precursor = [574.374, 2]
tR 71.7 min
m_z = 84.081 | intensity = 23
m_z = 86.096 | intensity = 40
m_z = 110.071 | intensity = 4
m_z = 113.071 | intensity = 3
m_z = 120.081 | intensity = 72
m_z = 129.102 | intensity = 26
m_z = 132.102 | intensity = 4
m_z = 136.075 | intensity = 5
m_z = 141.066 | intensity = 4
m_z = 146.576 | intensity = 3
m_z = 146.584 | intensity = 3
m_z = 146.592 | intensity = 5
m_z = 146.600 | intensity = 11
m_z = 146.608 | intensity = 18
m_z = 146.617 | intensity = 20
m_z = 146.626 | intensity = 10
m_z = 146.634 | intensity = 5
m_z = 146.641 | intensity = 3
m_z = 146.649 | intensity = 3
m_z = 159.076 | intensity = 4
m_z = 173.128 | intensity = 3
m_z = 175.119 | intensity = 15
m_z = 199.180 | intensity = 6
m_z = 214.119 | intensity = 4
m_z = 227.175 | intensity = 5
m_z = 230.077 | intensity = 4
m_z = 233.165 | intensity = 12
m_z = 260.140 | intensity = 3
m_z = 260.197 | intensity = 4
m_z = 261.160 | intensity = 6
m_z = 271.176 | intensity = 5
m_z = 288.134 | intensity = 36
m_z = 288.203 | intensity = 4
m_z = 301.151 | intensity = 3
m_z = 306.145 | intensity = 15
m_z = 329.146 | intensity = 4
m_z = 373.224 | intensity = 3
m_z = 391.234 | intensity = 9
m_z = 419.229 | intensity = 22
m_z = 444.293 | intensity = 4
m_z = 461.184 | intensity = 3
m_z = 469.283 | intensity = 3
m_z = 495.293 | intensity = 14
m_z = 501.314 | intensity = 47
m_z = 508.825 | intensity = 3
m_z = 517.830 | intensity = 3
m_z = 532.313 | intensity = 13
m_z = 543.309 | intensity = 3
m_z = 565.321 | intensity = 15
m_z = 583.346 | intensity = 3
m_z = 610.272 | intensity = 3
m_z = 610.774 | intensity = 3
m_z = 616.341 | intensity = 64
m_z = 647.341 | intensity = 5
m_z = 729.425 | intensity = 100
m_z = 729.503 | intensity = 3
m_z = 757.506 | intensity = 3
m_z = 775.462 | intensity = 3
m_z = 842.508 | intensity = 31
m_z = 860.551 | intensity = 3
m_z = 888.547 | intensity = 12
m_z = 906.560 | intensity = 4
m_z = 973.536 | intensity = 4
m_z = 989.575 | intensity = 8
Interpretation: not identified
Neutral mass: 1146.733 Da

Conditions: Taxon: Homo sapiens. Sample details: run type: fraction series; strain: SK-N-MC expressing HLA-A*02:01; material: cells; health: Ewing sarcoma; treatment: interferon gamma; dose: 100 IU/mL; time: 24 h; extract: HLA class I peptides (bb7.2 immunoprecipitation); fraction: 1. The peptides were measured without protease digestion. Fragmentation was carried out by HCD, with Orbitrap Fusion as the instrument.